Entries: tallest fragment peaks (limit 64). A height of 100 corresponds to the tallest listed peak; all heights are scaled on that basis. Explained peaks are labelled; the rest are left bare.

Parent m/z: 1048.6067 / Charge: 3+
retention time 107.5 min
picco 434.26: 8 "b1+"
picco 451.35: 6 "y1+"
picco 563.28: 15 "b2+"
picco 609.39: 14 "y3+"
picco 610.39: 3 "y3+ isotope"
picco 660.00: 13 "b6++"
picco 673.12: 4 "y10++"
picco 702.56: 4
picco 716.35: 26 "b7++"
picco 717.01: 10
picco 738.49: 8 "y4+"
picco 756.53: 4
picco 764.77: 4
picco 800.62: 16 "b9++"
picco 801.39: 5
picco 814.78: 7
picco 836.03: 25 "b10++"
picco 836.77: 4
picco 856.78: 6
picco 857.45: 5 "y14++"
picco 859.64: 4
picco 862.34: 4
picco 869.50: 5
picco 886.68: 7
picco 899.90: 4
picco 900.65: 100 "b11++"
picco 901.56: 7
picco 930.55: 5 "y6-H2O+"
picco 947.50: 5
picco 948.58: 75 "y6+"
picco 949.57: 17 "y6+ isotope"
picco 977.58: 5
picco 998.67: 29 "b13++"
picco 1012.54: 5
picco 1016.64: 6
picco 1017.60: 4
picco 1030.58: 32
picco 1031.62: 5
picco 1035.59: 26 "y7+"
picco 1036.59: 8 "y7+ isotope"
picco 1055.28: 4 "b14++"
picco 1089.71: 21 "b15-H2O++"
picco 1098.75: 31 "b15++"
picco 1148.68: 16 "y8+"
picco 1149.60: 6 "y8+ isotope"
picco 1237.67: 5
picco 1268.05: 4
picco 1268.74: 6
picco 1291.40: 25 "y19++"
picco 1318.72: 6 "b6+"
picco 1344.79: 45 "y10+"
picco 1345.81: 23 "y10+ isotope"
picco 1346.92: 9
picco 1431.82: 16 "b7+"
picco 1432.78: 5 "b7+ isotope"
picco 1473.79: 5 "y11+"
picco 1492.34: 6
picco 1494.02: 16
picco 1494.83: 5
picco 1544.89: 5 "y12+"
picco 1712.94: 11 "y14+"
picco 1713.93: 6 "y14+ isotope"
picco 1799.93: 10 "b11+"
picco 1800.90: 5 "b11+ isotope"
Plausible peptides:
  (tmtpro)-EEPPK(tmtpro)ELPAAEPVLSPLEGTK(tmtpro) (prob. 0.99)
Mods: a TMTpro tag on the N-terminus, a TMTpro tag on K5 and a TMTpro tag on K21
Molecular formula: C124[13C]21H238N26[15N]6O43
Calculated mass: 3142.7947 Da
Error: +1.1 ppm
Matched intensity: 77%
Organism: Homo sapiens
Precursor neutral mass: 3142.798 Da
Order not shown by the fragments: P3-E6, P8-A9, P12-V13, P16-L17, G19-T20

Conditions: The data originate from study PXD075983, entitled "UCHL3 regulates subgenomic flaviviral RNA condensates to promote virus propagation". The sample was obtained from Homo sapiens. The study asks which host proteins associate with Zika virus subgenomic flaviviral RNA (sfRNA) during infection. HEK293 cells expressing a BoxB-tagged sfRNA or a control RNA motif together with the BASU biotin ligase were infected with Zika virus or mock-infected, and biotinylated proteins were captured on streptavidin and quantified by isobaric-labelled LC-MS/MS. Recorded for this sample: strain: HEK293; material: streptavidin pulldown of cell lysate; extract: biotinylated proteins (BASU proximity labelling, streptavidin enrichment); mixed conditions: ZIKV sfRNA-BoxB or control RNA motif, Zika virus or mock infection. Digestion: trypsin. The mass spectrometer used was Q Exactive HF, with CID as the fragmentation method. The fragment scans are low resolution (about ±0.5 m/z).